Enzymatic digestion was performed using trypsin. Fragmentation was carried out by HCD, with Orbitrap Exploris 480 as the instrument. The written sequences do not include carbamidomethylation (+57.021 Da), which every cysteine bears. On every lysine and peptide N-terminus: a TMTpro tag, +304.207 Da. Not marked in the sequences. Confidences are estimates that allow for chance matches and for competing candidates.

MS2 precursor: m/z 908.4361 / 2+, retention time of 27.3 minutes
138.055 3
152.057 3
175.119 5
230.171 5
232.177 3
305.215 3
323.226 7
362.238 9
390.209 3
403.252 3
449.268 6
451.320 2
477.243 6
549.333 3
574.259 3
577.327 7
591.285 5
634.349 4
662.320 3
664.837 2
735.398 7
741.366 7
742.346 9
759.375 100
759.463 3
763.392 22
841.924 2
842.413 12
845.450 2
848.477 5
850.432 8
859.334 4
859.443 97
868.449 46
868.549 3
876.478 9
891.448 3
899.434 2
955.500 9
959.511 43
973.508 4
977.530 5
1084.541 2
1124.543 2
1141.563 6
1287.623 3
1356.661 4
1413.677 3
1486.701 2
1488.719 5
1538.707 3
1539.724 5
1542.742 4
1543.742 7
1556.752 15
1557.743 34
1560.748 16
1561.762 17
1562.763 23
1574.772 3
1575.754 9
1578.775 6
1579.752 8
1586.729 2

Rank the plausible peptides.
GSQGELT[+79.9663]PANSQSR
Estimated probability: 0.99

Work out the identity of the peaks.
  175.119 y1
  305.215 tag ion
  362.238 b1
  390.209 y3
  449.268 b2
  477.243 y4
  549.333 a3
  574.259 y5-NH3
  577.327 b3
  591.285 y5
  634.349 b4
  662.320 y6
  735.398 a5
  741.366 y7-H2O
  742.346 y7-NH3
  759.375 y7
  763.392 b5
  842.413 y8-H3PO4
  848.477 a6
  859.443 precursor-H3PO4 2+
  876.478 b6
  899.434 precursor-H2O 2+
  955.500 y9-H3PO4
  959.511 b7-H3PO4
  1084.541 y10-H3PO4
  1141.563 y11-H3PO4
  1356.661 y13-H3PO4

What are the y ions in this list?
y1, y3, y4, y5, y6 and y7.

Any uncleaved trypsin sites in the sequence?
There are none.